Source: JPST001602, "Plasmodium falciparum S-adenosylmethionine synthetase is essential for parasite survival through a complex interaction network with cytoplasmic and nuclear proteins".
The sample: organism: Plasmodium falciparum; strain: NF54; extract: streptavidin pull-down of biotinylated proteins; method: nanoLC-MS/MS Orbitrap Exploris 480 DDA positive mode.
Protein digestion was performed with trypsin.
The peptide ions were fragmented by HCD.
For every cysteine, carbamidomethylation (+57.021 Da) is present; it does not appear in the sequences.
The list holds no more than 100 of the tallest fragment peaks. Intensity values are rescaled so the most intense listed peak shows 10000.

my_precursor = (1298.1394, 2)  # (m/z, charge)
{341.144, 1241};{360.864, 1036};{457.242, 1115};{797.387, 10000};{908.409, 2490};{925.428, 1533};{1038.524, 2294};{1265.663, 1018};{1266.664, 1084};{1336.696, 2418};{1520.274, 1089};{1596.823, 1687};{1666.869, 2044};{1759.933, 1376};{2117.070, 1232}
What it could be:
#1 SIFMNNEYFIANIIQPNEYFK (confidence 90%)
Modified residues: none; Calculated mass: 2594.2515 Da; Precursor error: +4.9 ppm; Share of listed intensity explained: 83%; Cleavages seen: 9 of 20; Order not shown by the fragments: S1-M4, N5-E7, F9-I10, N12-I13, P16-E18, Y19-K21
Fragment annotation:
ion	m/z
y3 +YFK	457.242
y6 +PNE	797.387
y7 +Q	925.428
y8 +I	1038.524
y10 +NI	1265.663
y11 +A	1336.696
y13 +FI	1596.823
y14 +Y	1759.933
y17 +NNE	2117.070
y7-NH3	908.409
y10 iso1	1266.664